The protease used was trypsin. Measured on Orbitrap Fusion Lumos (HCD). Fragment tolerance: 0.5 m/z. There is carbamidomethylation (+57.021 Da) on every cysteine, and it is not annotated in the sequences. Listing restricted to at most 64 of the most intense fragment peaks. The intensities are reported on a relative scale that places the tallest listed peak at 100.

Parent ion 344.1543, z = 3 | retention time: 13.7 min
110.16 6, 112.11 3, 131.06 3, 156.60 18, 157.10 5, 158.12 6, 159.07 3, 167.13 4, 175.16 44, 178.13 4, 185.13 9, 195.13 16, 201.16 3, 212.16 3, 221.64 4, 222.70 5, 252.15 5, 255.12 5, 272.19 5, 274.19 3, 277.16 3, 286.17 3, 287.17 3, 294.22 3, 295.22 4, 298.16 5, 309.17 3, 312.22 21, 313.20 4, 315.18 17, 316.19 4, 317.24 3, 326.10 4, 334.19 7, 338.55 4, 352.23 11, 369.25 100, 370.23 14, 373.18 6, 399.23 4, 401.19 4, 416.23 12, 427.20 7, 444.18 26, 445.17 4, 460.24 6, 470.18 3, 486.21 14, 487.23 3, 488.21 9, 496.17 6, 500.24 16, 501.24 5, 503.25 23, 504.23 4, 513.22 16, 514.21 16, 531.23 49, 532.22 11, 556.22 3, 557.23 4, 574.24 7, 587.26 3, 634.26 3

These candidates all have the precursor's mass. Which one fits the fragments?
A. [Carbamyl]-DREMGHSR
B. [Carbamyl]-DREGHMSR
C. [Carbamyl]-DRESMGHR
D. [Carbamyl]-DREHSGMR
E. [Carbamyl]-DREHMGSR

Answer: C, [Carbamyl]-DRESMGHR. Matched b and y ions by option: 10 for A, 9 for B, 14 for C, 9 for D and 8 for E.

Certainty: 90%
Assignments: 369.25 [y3], 531.23 [b4], 175.16 [y1], 444.18 [b3], 312.22 [y2], 156.60 [y2^2], 315.18 [b2], 500.24 [y4], 513.22 [b4-18], 370.23 [y3 M+1], 416.23 [a3], 532.22 [b4 M+1], 352.23 [y3-17], 185.13 [y3^2], 427.20 [b3-17], 110.16 [immonium H], 298.16 [b2-17], 501.24 [y4 M+1], 295.22 [y2-17], 445.17 [b3 M+1], 587.26 [y5], 287.17 [a2], 131.06 [a1]